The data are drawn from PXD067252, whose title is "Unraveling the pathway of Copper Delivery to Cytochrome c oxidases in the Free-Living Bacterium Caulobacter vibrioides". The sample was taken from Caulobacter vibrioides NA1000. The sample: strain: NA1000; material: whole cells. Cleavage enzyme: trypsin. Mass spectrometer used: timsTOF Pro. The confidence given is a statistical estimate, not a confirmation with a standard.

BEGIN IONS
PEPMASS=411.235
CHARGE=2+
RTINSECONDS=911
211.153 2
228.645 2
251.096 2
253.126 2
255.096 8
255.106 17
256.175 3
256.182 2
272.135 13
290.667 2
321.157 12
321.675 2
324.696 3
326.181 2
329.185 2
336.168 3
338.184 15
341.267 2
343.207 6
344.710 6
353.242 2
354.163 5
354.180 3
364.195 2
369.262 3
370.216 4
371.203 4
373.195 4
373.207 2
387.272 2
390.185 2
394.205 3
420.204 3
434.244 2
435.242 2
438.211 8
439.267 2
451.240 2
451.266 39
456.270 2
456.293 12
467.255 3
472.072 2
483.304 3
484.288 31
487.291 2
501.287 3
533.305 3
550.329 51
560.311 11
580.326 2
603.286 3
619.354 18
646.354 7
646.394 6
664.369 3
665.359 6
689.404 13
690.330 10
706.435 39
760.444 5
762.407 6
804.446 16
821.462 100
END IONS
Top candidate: DRKAFGK
How sure: 70%
Competing matches: none close
Matched peaks: 550.329 [y(5)], 706.435 [y(6)], 272.135 [b(2)], 338.184 [b(6)++], 533.305 [y(5)-NH3], 689.404 [y(6)-NH3], 255.106 [b(2)-NH3], 821.462 [precursor]